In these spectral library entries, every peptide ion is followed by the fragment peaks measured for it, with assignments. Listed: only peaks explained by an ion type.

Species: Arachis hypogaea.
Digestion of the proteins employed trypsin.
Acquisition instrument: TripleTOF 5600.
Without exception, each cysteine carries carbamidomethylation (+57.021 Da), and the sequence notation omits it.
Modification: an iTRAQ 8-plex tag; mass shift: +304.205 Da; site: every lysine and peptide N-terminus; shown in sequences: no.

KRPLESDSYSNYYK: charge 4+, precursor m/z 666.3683
productMz: 136.074 | abundance: 100 | label: imm. Y; productMz: 305.210 | abundance: 17 | label: whole tag; productMz: 451.310 | abundance: 63 | label: y1; productMz: 591.324 | abundance: 9 | label: b10 3+; productMz: 614.377 | abundance: 50 | label: y2
productMz: 777.440 | abundance: 15 | label: y3; productMz: 842.974 | abundance: 14 | label: b9 2+; productMz: 877.481 | abundance: 14 | label: b10-H2O 2+; productMz: 886.482 | abundance: 10 | label: b10 2+; productMz: 1434.838 | abundance: 56 | label: b7
productMz: 1503.867 | abundance: 29 | label: b8-H2O; productMz: 1753.959 | abundance: 17 | label: b10-H2O; productMz: 1886.009 | abundance: 69 | label: b11
Estimated confidence: confident

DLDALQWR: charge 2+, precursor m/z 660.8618
productMz: 158.091 | abundance: 3 | label: y1-NH3; productMz: 159.092 | abundance: 6 | label: imm. W; productMz: 175.117 | abundance: 6 | label: y1; productMz: 305.210 | abundance: 3 | label: whole tag; productMz: 344.172 | abundance: 4 | label: y2-NH3
productMz: 361.197 | abundance: 2 | label: y2; productMz: 420.237 | abundance: 15 | label: b1; productMz: 472.221 | abundance: 1 | label: y3-NH3; productMz: 489.257 | abundance: 1 | label: y3; productMz: 533.320 | abundance: 2 | label: b2
productMz: 602.332 | abundance: 1 | label: y4; productMz: 648.344 | abundance: 12 | label: b3; productMz: 673.377 | abundance: 25 | label: y5; productMz: 719.386 | abundance: 7 | label: b4; productMz: 788.398 | abundance: 3 | label: y6
productMz: 832.475 | abundance: 3 | label: b5; productMz: 901.492 | abundance: 15 | label: y7; productMz: 960.525 | abundance: 4 | label: b6; productMz: 1320.718 | abundance: 100 | label: parent
Estimated confidence: confident

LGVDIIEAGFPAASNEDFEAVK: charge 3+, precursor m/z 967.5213
productMz: 305.214 | abundance: 31 | label: whole tag; productMz: 418.291 | abundance: 63 | label: b1; productMz: 451.324 | abundance: 69 | label: y1; productMz: 475.316 | abundance: 27 | label: b2; productMz: 550.385 | abundance: 24 | label: y2
productMz: 570.249 | abundance: 18 | label: PAASNE internal; productMz: 621.421 | abundance: 51 | label: y3; productMz: 689.414 | abundance: 100 | label: b4; productMz: 774.497 | abundance: 12 | label: a5; productMz: 802.491 | abundance: 75 | label: b5
productMz: 915.581 | abundance: 16 | label: b6; productMz: 1044.610 | abundance: 28 | label: b7; productMz: 1115.677 | abundance: 14 | label: b8; productMz: 1172.666 | abundance: 33 | label: b9; productMz: 1319.743 | abundance: 19 | label: b10
Estimated confidence: confident

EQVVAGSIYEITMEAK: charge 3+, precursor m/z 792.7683
productMz: 136.075 | abundance: 83 | label: imm. Y; productMz: 305.214 | abundance: 38 | label: whole tag; productMz: 451.310 | abundance: 96 | label: y1; productMz: 522.354 | abundance: 60 | label: y2; productMz: 562.313 | abundance: 36 | label: b2
productMz: 633.379 | abundance: 48 | label: a3; productMz: 661.381 | abundance: 86 | label: b3; productMz: 760.450 | abundance: 100 | label: b4; productMz: 831.476 | abundance: 36 | label: b5; productMz: 883.481 | abundance: 30 | label: y5
productMz: 957.535 | abundance: 51 | label: b7-H2O; productMz: 975.541 | abundance: 38 | label: b7; productMz: 1070.608 | abundance: 25 | label: b8-H2O; productMz: 1251.664 | abundance: 19 | label: b9
Estimated confidence: confident

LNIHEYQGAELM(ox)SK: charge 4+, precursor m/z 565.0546
productMz: 110.071 | abundance: 58 | label: imm. H; productMz: 136.074 | abundance: 21 | label: imm. Y; productMz: 305.211 | abundance: 26 | label: whole tag; productMz: 418.299 | abundance: 21 | label: b1; productMz: 451.313 | abundance: 47 | label: y1
productMz: 520.328 | abundance: 12 | label: y2-H2O; productMz: 532.350 | abundance: 21 | label: b2; productMz: 538.345 | abundance: 100 | label: y2; productMz: 617.423 | abundance: 10 | label: a3; productMz: 621.384 | abundance: 12 | label: y3-CH4SO
productMz: 645.414 | abundance: 59 | label: b3; productMz: 685.379 | abundance: 8 | label: y3; productMz: 782.475 | abundance: 52 | label: b4; productMz: 911.517 | abundance: 62 | label: b5; productMz: 1074.585 | abundance: 7 | label: b6
productMz: 1174.647 | abundance: 9 | label: a7; productMz: 1202.654 | abundance: 30 | label: b7; productMz: 1241.654 | abundance: 7 | label: b8-H2O; productMz: 1259.664 | abundance: 78 | label: b8; productMz: 1330.689 | abundance: 29 | label: b9
productMz: 1459.735 | abundance: 77 | label: b10; productMz: 1572.839 | abundance: 8 | label: b11
Estimated confidence: confident